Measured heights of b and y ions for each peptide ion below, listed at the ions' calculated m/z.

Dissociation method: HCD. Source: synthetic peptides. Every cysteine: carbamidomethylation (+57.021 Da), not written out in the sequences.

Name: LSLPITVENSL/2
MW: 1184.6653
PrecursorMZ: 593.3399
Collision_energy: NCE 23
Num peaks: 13
132.102 100 y1
201.123 26 b2
219.134 52 y2
333.177 20 y3
411.260 23 b4
462.219 62 y4
524.344 42 b5
561.288 12 y5
662.336 48 y6
724.460 14 b7
872.472 41 y8
967.546 14 b9
1054.578 26 b10

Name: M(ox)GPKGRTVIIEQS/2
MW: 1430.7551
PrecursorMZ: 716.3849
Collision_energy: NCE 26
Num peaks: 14
234.108 22 y2
363.151 13 y3
476.235 7 y4
478.771 20 b9^2
535.313 26 b10^2
589.319 6 y5
599.834 55 b11^2
614.356 12 y11^2
663.864 100 b12^2
843.451 8 b8
956.535 19 b9
1002.558 5 y9
1069.619 26 b10
1198.661 17 b11

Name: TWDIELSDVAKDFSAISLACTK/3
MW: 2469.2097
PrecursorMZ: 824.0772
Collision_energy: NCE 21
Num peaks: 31
147.113 30 y1
248.160 7 y2
288.134 81 b2
396.718 6 y7^2
403.161 45 b3
408.191 25 y3
475.752 5 y9^2
479.228 44 y4
516.245 20 b4
549.287 4 y10^2
592.312 24 y5
645.288 13 b5
670.848 7 y12^2
679.344 100 y6
758.372 19 b6
792.428 47 y7
804.383 14 b14^2
813.414 24 y15^2
839.902 18 b15^2
845.404 18 b7
856.930 24 y16^2
863.466 25 y8
896.444 16 b16^2
913.472 14 y17^2
939.960 9 b17^2
950.498 24 y9
977.993 31 y18^2
1034.535 15 y19^2
1092.049 55 y20^2
1162.559 7 b21^2
1373.658 7 b12

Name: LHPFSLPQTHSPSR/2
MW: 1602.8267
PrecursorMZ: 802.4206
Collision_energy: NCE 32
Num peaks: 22
175.119 3 y1
251.150 80 b2
348.203 2 b3
359.204 5 y3
446.236 6 y4
455.230 6 y8^2
495.271 1 b4
511.773 3 y9^2
555.289 4 y10^2
582.303 2 b5
583.295 4 y5
628.823 4 y11^2
677.349 55 y12^2
684.342 4 y6
695.388 2 b6
745.879 6 y13^2
812.401 2 y7
909.454 52 y8
1022.538 7 y9
1109.570 13 y10
1256.638 9 y11
1353.691 100 y12

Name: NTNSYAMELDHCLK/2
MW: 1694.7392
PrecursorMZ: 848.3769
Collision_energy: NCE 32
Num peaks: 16
147.113 13 y1
216.098 66 b2
330.141 11 b3
417.173 9 b4
420.228 37 y3
557.286 66 y4
672.313 10 y5
740.832 9 y12^2
785.397 26 y6
914.440 40 y7
1045.480 66 y8
1116.518 100 y9
1276.526 7 b11
1279.581 49 y10
1366.613 37 y11
1480.656 26 y12

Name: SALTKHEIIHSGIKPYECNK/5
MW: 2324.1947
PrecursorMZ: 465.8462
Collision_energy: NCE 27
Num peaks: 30
131.081 100 y2^2
147.113 8 y1
159.076 38 b2
251.155 2 b5^2
261.156 2 y2
319.685 2 b6^2
373.208 2 b4
377.549 3 b10^3
384.206 2 b7^2
399.197 2 y10^3
405.676 19 y6^2
421.186 6 y3
440.748 2 b8^2
444.884 16 y11^3
469.724 4 y7^2
482.578 4 y12^3
520.273 6 y13^3
550.229 6 y4
554.776 10 y9^2
563.287 8 y14^3
565.819 4 b10^2
598.292 38 y10^2
608.974 40 y15^3
651.672 14 y16^3
666.822 12 y11^2
685.354 15 y17^3
713.292 4 y5
779.906 3 y13^2
810.345 16 y6
912.957 4 y15^2

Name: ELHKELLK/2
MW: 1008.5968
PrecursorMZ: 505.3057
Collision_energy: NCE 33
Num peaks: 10
147.113 89 y1
260.197 26 y2
373.281 13 y3
380.193 24 b3
384.242 100 y6^2
440.784 21 y7^2
502.324 18 y4
630.419 37 y5
637.330 15 b5
863.499 24 b7